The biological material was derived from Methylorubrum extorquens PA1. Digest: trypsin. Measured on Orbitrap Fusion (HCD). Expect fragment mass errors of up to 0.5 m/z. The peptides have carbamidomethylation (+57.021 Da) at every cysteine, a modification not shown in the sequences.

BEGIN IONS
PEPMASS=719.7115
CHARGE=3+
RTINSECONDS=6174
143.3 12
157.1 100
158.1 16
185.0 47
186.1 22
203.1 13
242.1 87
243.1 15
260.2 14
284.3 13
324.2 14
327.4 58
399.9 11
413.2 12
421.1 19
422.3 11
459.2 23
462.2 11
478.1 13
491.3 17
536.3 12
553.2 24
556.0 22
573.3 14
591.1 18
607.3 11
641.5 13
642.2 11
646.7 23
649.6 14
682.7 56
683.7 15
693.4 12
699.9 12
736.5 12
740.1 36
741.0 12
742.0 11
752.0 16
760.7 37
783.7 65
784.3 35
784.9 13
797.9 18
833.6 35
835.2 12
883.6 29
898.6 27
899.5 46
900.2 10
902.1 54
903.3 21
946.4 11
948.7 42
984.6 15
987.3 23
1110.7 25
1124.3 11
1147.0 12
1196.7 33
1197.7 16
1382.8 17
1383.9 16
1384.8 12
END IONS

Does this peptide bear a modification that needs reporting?
No, nothing to report.

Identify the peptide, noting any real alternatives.
ALGLPWHWSPEFYAELLK - 0.99

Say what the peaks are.
157.1,a2
185.0,b2
242.1,b3
260.2,y2
573.3,y5 or b10^2
736.5,y6
760.7,y12^2
883.6,y7
902.1,y14^2
987.3,y16^2
1196.7,y10
1197.7,y10 13C
1382.8,y11
1383.9,y11 13C